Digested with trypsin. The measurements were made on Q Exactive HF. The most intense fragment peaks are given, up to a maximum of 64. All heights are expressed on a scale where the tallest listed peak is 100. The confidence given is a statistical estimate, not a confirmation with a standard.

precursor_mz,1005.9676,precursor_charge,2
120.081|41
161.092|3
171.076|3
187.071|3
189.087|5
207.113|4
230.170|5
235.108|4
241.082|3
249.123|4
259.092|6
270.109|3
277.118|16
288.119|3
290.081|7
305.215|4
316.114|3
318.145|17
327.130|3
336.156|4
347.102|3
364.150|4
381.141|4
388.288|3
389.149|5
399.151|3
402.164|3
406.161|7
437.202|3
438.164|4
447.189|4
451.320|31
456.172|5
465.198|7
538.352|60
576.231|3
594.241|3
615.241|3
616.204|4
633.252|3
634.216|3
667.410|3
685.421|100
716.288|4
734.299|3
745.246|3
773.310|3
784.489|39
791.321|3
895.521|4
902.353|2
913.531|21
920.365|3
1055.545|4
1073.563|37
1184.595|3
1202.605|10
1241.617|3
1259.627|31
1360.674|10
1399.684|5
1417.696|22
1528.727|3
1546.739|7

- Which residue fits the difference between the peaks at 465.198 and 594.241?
  The separation is 129.043, consistent with glutamate (E) at residue mass 129.043.

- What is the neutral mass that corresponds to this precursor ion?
  Applying (m/z − 1.00728) × 2 yields 2009.921 Da.

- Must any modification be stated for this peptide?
  Yep: carbamidomethylation on C10 and a TMTpro tag on K15.

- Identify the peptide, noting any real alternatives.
  TSFEEGTGEC(+57.02)EVFSK(+304.21) [firm]

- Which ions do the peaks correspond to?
  y1: 451.32
y2: 538.35
y3: 685.42
y4: 784.49
y5: 913.53
y6: 1073.56
y7: 1202.61
y8: 1259.63
y9: 1360.67
y10: 1417.70
y11: 1546.74
b2: 189.09
b3: 336.16
b4: 465.20
b5: 594.24
y3-H2O: 667.41
y5-H2O: 895.52
y6-H2O: 1055.55
y7-H2O: 1184.60
y8-H2O: 1241.62
y10-H2O: 1399.68
y11-H2O: 1528.73
b2-H2O: 171.08
b3-H2O: 318.15
b4-H2O: 447.19
b5-H2O: 576.23
b6-H2O: 633.25
b7-H2O: 734.30
b8-H2O: 791.32
b9-H2O: 920.37
a2: 161.09
a4: 437.20
internal EG: 187.07
internal SF-CO: 207.11
internal SF: 235.11
internal EE-H2O: 241.08
internal FE-CO: 249.12
internal EE: 259.09
internal EGT-H2O: 270.11
internal FE: 277.12
internal EGT: 288.12
internal EC(+57.02): 290.08
internal EEG: 316.11
internal GEC(+57.02): 347.10
internal SFE: 364.15
internal C(+57.02)EV: 389.15
internal FEE: 406.16
Imm-F: 120.08
intact tag: 305.22

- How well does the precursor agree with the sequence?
  Calculation gives m/z 1005.9679, hence an error of -0.3 ppm.

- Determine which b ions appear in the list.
  b2, b3, b4 and b5.